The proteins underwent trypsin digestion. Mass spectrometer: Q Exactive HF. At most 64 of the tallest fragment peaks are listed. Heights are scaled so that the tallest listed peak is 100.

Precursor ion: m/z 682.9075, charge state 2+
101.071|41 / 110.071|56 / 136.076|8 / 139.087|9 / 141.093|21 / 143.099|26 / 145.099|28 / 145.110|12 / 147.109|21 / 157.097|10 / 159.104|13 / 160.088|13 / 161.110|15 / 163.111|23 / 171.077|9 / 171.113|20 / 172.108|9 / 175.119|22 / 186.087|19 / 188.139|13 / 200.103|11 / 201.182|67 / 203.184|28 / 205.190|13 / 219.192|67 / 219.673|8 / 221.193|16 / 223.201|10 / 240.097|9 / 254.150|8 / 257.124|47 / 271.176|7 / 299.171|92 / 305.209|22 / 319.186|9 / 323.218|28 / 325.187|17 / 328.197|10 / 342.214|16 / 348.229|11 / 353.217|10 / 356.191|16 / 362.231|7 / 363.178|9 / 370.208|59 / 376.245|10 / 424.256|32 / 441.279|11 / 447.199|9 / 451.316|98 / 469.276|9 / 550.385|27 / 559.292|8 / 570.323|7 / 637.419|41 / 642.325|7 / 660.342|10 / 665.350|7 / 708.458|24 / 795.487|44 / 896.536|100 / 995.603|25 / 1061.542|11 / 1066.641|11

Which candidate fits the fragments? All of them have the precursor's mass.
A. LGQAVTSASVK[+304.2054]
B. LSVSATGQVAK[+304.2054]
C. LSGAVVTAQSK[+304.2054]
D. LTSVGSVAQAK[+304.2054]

Best fit: A

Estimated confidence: 99%
Fragment assignments: {"896.54": "y6", "451.32": "y1", "299.17": "b3", "370.21": "b4", "257.12": "internal GQA", "795.49": "y5", "101.07": "immonium Q", "637.42": "y3", "550.39": "y2", "995.60": "y7", "708.46": "y4", "171.11": "b2", "342.21": "a4", "356.19": "internal GQAV", "1066.64": "y8", "441.28": "a5", "469.28": "b5", "271.18": "a3", "570.32": "b6"}